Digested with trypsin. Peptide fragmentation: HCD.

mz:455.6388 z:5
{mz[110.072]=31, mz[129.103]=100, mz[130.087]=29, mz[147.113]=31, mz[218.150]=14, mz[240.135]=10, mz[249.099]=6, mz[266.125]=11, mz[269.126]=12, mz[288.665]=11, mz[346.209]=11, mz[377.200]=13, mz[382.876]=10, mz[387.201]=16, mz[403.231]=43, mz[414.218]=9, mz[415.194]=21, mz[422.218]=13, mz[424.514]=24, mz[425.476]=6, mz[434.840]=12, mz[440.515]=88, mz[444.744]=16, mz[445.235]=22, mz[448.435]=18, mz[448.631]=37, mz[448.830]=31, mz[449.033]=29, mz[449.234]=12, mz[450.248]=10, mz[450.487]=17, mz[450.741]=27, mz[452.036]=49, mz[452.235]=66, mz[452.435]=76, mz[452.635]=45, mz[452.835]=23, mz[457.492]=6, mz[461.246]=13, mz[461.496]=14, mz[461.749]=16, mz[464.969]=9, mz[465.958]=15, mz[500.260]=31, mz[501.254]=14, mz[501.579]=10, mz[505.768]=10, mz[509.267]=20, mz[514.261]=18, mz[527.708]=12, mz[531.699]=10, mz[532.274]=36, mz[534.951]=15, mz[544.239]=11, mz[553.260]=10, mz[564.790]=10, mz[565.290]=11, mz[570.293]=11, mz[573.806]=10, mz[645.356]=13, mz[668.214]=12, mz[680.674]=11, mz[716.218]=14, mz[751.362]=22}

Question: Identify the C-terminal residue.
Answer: K, lysine.

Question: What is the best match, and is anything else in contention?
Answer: EREEKVKETQEDKLEGGAAK 0.99

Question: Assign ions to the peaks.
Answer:
- y1, 147.11
- y2, 218.15
- y4, 346.21
- y5, 403.23
- y6, 532.27
- y7, 645.36
- y9^2, 444.74
- y10^2, 509.27
- y15^3, 534.95
- b3, 415.19
- b4, 544.24
- b7^2, 450.25
- b9^3, 377.20
- b12^2, 751.36
- y1-H2O, 129.10
- y1-NH3, 130.09
- y6-H2O, 514.26
- y10-H2O^2, 500.26
- b2-NH3, 269.13
- b8-H2O^2, 505.77
- a3, 387.20
- precursor-H2O^5, 452.04
- precursor-NH3^5, 452.24
- precursor-NH3^5 iso1, 452.44
- precursor-NH3^5 iso2, 452.64
- precursor-NH3^5 iso3, 452.84